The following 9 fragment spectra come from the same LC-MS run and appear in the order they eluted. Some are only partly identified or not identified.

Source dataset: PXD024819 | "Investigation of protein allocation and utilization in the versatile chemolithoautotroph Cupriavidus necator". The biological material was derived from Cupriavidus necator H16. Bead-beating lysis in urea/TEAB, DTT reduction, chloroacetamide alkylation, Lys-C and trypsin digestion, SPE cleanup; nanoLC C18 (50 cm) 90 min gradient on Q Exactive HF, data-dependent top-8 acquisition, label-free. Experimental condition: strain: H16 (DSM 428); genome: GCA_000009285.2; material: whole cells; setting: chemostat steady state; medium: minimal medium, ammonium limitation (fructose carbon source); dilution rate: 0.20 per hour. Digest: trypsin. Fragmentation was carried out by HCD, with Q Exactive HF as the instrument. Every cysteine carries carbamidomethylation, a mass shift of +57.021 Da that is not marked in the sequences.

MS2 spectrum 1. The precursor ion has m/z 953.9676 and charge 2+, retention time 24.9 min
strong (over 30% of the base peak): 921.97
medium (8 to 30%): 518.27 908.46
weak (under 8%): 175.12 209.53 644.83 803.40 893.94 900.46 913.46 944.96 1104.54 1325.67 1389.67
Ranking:
1. M(ox)IQTESRLEVADNTGAR (confidence 0.90)
Annotated peaks: 921.97 p-64^2 | 518.27 y5 | 1389.67 b12 | 1325.67 b12-64 | 944.96 p-18^2 | 644.83 y12^2 | 175.12 y1 | 803.40 y8 | 1104.54 b9

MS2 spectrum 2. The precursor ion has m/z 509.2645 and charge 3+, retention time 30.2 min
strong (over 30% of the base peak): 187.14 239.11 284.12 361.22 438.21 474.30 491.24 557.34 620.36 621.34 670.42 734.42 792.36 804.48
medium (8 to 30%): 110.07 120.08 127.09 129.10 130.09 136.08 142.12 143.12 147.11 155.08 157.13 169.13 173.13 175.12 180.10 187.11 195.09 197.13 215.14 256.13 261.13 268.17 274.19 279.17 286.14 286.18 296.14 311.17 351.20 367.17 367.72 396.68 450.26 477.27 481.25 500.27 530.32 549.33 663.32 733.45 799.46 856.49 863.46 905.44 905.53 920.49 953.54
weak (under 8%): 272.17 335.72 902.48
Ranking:
1. THGAAAPGEIM(ox)LSVR (confidence 0.99)
Annotated peaks: 792.36 b9 | 621.34 y5 | 474.30 y4 | 557.34 y5-64 | 361.22 y3 | 284.12 int(PGE) | 239.11 b2 | 438.21 b5 | 734.42 y6 | 491.24 b6-18 | 670.42 y6-64 | 175.12 y1 | 920.49 y8 | 663.32 b8 | 155.08 int(PG) | 110.07 immonium H | 856.49 y8-64 | 500.27 y9-18^2 | 367.17 b4 | 367.72 y6^2 | 905.44 b10 | 261.13 int(IM(ox)) | 195.09 int(HG) | 279.17 y5-64^2 | 296.14 b3 | 863.46 y7 | 274.19 y2 | 311.17 y5^2 | 187.11 int(SV) | 953.54 y9-64 | 127.09 int(PG-28) | 396.68 b9^2 | 902.48 y8-18 | 335.72 y6-64^2

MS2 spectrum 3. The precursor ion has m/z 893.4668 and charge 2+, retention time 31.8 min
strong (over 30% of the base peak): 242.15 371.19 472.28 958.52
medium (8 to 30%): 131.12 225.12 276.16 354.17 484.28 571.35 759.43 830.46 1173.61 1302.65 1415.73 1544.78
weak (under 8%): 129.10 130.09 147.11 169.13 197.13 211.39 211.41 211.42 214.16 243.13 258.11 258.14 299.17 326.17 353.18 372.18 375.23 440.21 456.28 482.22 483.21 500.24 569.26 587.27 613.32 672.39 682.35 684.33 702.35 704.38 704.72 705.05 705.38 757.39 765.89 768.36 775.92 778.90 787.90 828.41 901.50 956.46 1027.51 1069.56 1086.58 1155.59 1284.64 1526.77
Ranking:
1. IQELESQGAASTVPVEK (confidence 0.99)
Annotated peaks: 472.28 y4 | 371.19 b3 | 242.15 b2 | 958.52 y10 | 1173.61 y12 | 1302.65 y13 | 1544.78 y15 | 830.46 y8 | 225.12 b2-17 | 1415.73 y14 | 759.43 y7 | 276.16 y2 | 354.17 b3-17 | 571.35 y5 | 484.28 b4 | 500.24 int(QELE) | 1086.58 y11 | 901.50 y9 | 258.11 int(QE) | 326.17 int(PVE) | 243.13 int(EL) | 258.14 y2-18 | 613.32 b5 | 672.39 y6 | 828.41 b7 | 197.13 int(VP) | 129.10 y1-18 | 1069.56 y11-17 | 375.23 y3 | 372.18 int(ELE) | 147.11 y1 | 353.18 b3-18 | 456.28 a4 | 1526.77 y15-18 | 169.13 int(VP-28) | 956.46 b9 | 1155.59 y12-18 | 1284.64 y13-18 | 1027.51 b10 | 682.35 b6-18 | 214.16 a2 | 130.09 y1-17

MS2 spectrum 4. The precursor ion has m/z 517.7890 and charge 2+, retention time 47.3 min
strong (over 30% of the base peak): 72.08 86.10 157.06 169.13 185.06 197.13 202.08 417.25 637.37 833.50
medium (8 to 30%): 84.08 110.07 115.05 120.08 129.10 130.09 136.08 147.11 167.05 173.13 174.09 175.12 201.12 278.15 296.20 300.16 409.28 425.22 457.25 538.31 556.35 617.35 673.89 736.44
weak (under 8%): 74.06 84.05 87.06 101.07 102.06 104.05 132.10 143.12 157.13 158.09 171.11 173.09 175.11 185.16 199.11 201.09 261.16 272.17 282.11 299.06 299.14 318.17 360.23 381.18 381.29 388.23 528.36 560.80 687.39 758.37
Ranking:
1. SNPVVLFMK (confidence 0.99)
Annotated peaks: 86.10 immonium L/I | 417.25 y7^2 | 637.37 y5 | 202.08 b2 | 169.13 int(PV-28) | 833.50 y7 | 197.13 int(PV) | 185.06 b2-17 | 72.08 immonium V | 736.44 y6 | 296.20 int(PVV) | 147.11 y1 | 538.31 y4 | 120.08 immonium F | 425.22 y3 | 129.10 y1-18 | 278.15 y2 | 409.28 int(PVVL) | 556.35 int(PVVLF) | 130.09 y1-17 | 174.09 a2 | 84.08 immonium K-17 | 104.05 immonium M | 360.23 int(VLF) | 87.06 immonium N | 381.18 b4-17 | 282.11 b3-17 | 261.16 int(LF) | 687.39 int(PVVLFM) | 299.14 b3

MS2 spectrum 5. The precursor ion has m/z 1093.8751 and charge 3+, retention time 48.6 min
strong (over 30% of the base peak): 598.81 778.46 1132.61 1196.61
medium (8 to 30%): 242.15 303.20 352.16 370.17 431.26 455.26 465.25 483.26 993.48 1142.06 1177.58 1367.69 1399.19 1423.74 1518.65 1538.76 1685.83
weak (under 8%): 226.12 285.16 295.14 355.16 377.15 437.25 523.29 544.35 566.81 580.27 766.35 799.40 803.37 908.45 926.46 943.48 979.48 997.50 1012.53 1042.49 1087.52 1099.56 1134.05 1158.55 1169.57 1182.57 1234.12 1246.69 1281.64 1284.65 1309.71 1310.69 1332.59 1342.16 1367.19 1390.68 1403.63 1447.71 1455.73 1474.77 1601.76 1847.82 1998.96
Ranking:
1. GSGPALNDTLAGQVNAQFDNLPSSM(ox)PHIQVGK (confidence 0.99)
Annotated peaks: 1196.61 y11 | 598.81 y11^2 | 778.46 y7 | 1132.61 y11-64 | 465.25 b6-18 | 431.26 y4 | 483.26 b6 | 352.16 b5-18 | 455.26 a6 | 1399.19 y26^2 | 1177.58 y22^2 | 242.15 int(IQ) | 370.17 b5 | 1423.74 y13 | 1142.06 y21^2 | 1367.69 y26-64^2 M+1 | 1538.76 y14 | 1685.83 y15 | 303.20 y3 | 226.12 int(GPA) | 1284.65 y24^2 | 979.48 b11-18 | 908.45 b10-18 | 997.50 b11 | 1182.57 b13 | 1342.16 y25^2 | 1234.12 y23^2 | 544.35 y5 | 1390.68 y26-17^2 | 1281.64 b14 | 1474.77 y14-64 | 1099.56 y10 | 926.46 b10 | 1367.19 y26-64^2 | 1998.96 y18 | 1012.53 y9 | 1455.73 y27^2 | 566.81 y11-64^2 | 580.27 b7-17 | 377.15 int(FDN) | 285.16 int(GQV)

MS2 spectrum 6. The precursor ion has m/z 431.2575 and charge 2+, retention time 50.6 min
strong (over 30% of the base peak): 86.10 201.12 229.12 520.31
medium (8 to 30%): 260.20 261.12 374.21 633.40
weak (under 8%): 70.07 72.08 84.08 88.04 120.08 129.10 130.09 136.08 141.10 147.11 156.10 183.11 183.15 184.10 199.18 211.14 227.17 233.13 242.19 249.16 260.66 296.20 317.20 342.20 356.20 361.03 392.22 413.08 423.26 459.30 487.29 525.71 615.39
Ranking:
1. DLLPYLK (confidence 0.65)
2. DLLPYIK (confidence 0.35)
Leucine and isoleucine cannot be told apart here.
Annotated peaks (first sequence): 201.12 a2 | 86.10 immonium L/I | 520.31 y4 | 229.12 b2 | 261.12 int(PY) | 260.20 y2 | 633.40 y5 | 374.21 int(LPY) | 147.11 y1 | 423.26 y3 | 233.13 int(PY-28) | 70.07 immonium P | 129.10 y1-18 | 260.66 y4^2 | 211.14 int(LP) | 136.08 immonium Y | 199.18 int(LL-28) | 487.29 int(LLPY) | 88.04 a1 | 183.15 int(LP-28) | 242.19 y2-18 | 130.09 y1-17 | 342.20 b3 | 84.08 immonium K-17 | 317.20 y5^2 | 227.17 int(LL)

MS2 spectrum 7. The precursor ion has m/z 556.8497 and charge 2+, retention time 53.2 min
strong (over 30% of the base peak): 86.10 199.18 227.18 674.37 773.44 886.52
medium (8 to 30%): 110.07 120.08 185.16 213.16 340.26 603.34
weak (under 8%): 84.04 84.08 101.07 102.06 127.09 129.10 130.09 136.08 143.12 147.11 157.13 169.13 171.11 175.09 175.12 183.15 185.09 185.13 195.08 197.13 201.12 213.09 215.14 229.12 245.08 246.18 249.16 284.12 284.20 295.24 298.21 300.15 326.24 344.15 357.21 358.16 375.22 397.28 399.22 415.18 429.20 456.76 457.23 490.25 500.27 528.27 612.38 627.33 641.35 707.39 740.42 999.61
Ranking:
1. LLLVALDEVK (confidence 0.99)
Annotated peaks: 86.10 immonium L/I | 199.18 a2 | 227.18 b2 | 886.52 y8 | 674.37 y6 | 773.44 y7 | 185.16 int(LV-28) | 340.26 b3 | 603.34 y5 | 213.16 int(LV) | 246.18 y2 | 490.25 y4 | 284.20 int(LVA) | 429.20 int(ALDE) | 375.22 y3 | 147.11 y1 | 999.61 y9 | 129.10 y1-18 | 357.21 y3-18 | 84.04 immonium E-18 | 300.15 int(ALD) | 358.16 int(LDE) | 185.13 int(AL) | 84.08 immonium K-17 | 344.15 int(DEV) | 245.08 int(DE) | 157.13 int(AL-28) | 326.24 int(LLV) | 397.28 int(LLVA) | 143.12 int(VA-28) | 130.09 y1-17 | 171.11 int(VA) | 102.06 immonium E | 457.23 int(LDEV) | 229.12 int(LD) | 201.12 int(LD-28) | 399.22 int(VALD)

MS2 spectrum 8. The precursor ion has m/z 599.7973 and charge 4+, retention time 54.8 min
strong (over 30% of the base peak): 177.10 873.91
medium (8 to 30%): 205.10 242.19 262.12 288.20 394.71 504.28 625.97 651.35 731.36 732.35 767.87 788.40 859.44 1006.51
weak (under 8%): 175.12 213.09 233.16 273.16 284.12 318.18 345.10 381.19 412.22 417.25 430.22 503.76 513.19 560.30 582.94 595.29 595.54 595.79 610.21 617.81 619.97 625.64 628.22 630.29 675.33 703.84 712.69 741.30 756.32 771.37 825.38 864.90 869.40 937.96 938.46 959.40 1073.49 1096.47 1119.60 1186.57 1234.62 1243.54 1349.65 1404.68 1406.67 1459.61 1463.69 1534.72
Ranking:
1. GFGFIKPDAGGDDLFAHFSEIR (confidence 0.99)
Annotated peaks: 177.10 a2 | 873.91 y16^2 | 205.10 b2 | 788.40 y6 | 651.35 y5 | 859.44 y7 | 288.20 y2 | 1006.51 y8 | 767.87 y14^2 | 731.36 y20^3 | 504.28 y4 | 394.71 y6^2 | 732.35 y13^2 | 242.19 int(IK) | 625.97 y17^3 M+1 | 262.12 b3 | 625.64 y17^3 | 938.46 y17^2 M+1 | 825.38 y15^2 | 175.12 y1 | 560.30 y9^2 | 937.96 y17^2 | 213.09 int(PD) | 318.18 int(GFI) | 513.19 int(PDAGGD) | 582.94 y16^3 | 1119.60 y9 | 1234.62 y10 | 430.22 y7^2 | 617.81 y10^2 | 503.76 y8^2 | 284.12 int(PDA) | 864.90 b17-17^2 | 703.84 y12^2 | 1463.69 y13 | 595.54 p-17^4 | 1406.67 y12 | 675.33 y11^2 | 595.79 p-17^4 M+1 | 771.37 y6-17 | 595.29 p-18^4 | 1534.72 y14 | 1349.65 y11 | 345.10 int(GGDD) | 630.29 b13-18^2 | 417.25 y3 | 412.22 int(KPDA)

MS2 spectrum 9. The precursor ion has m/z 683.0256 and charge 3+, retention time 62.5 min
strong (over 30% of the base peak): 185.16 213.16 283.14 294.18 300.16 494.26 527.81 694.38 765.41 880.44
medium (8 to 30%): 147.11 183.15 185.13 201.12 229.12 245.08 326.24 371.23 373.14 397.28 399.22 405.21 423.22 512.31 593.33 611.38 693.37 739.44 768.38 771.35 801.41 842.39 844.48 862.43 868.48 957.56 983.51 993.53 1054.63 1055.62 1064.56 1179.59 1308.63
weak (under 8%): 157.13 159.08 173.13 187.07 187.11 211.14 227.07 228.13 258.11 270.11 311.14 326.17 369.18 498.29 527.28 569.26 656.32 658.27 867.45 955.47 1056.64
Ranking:
1. LVLADVQEDALDATVAEFK (confidence 0.99)
Annotated peaks: 880.44 y8 | 185.16 a2 | 213.16 b2 | 694.38 y6 | 765.41 y7 | 494.26 y4 | 300.16 int(LAD) | 294.18 y2 | 993.53 y9 | 593.33 y5 | 512.31 b5 | 611.38 b6 | 983.51 b9 | 326.24 b3 | 229.12 int(LD) | 739.44 b7 | 399.22 int(VLAD) | 423.22 y3 | 147.11 y1 | 1179.59 y11 | 1064.56 y10 | 405.21 y3-18 | 1308.63 y12 | 201.12 int(TV) | 245.08 int(ED) | 373.14 int(QED) | 862.43 y8-18 | 768.38 y14^2 | 185.13 int(LA) | 397.28 b4 | 868.48 b8 | 157.13 int(LA-28) | 173.13 int(TV-28) | 159.08 int(AD-28) | 187.07 int(AD) | 227.07 int(ED-18) | 228.13 int(VQ) | 258.11 int(QE)